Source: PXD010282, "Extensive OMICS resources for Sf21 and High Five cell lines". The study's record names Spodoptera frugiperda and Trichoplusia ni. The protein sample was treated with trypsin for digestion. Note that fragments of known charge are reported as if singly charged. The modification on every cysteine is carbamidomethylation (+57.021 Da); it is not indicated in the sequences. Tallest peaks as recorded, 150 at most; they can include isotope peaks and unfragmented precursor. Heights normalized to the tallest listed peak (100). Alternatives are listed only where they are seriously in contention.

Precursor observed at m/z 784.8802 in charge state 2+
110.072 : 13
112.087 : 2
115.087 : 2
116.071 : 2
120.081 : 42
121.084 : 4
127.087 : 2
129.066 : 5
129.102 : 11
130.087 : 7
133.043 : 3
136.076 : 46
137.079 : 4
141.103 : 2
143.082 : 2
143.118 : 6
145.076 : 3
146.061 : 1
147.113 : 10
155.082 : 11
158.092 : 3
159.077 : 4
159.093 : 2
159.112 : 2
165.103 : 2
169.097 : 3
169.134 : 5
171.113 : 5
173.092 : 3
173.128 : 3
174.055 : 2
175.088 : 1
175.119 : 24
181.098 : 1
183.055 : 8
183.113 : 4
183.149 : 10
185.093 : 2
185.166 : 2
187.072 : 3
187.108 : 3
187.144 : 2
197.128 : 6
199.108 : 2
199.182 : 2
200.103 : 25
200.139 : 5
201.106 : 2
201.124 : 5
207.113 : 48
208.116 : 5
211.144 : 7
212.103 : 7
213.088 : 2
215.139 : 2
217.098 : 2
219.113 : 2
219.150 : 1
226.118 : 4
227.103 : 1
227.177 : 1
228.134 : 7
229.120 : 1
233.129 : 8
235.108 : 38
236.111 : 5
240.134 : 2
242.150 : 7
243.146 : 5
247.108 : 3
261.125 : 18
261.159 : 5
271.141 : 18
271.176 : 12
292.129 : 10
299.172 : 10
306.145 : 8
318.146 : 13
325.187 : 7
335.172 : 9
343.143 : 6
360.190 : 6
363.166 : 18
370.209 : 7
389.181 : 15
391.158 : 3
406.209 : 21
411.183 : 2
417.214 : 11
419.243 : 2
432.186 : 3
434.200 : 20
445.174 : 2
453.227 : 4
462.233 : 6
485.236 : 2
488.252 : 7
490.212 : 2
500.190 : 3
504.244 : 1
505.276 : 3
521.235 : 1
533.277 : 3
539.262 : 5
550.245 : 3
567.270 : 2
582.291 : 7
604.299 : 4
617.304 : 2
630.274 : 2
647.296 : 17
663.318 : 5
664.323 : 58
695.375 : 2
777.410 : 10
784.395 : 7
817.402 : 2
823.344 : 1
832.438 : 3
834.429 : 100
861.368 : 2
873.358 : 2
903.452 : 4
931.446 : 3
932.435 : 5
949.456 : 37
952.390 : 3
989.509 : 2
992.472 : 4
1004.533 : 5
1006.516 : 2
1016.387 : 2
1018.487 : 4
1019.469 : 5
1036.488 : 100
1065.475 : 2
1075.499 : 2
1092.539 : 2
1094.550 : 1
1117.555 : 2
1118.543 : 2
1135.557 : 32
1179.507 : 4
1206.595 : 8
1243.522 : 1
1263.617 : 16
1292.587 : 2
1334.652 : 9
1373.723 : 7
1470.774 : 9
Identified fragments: y1 (175.119), y3 (453.227), y4 (567.270), y5 (664.323), y6 (777.410), y7 (834.429), y8 (949.456), y9 (1036.488), y10 (1135.557), y11 (1206.595), y12 (1263.617), y13 (1334.652), b2 (235.108), b3 (306.145), b4 (363.166), b5 (434.200), b6 (533.277), y1-NH3 (158.092), y4-NH3 (550.245), y5-NH3 (647.296), y7-NH3 (817.402), y8-NH3 (932.435), y9-H2O (1018.487), y9-NH3 (1019.469), y10-H2O (1117.555), b2-H2O (217.098), a2 (207.113), a4 (335.172), a5 (406.209), a6 (505.276), AG internal (129.066), AV-CO internal (143.118), VS-CO internal (159.112), VS-H2O internal (169.097), AV internal (171.113), IP-CO internal (183.149), VS internal (187.108), AGA internal (200.103), IP internal (211.144), PN internal (212.103), GAV internal (228.134), YAG internal (292.129), AGAV internal (299.172), IPN internal (325.187), PNM internal (343.143), PNMF internal (490.212), Imm-R-NH3 (112.087), Imm-F (120.081), Imm-Y (136.076), Imm-F M+1 (121.084), Imm-Y M+1 (137.079), AGA internal M+1 (201.106), a2 M+1 (208.116), b2 M+1 (236.111)
Interpretation: AYAGAVSN[Deamidated]GIPNMFR 99%
PTMs: deamidation on N8
Chemical formula: C69H105N19O21S
Share of listed intensity explained: 67%
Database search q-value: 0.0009
From protein: Cytochrome b-c1 complex subunit 8 (LOC118263315, A0A2H1VN79)
Protein positions: 26-40
Order taken from the database: A1-Y2, M13-F14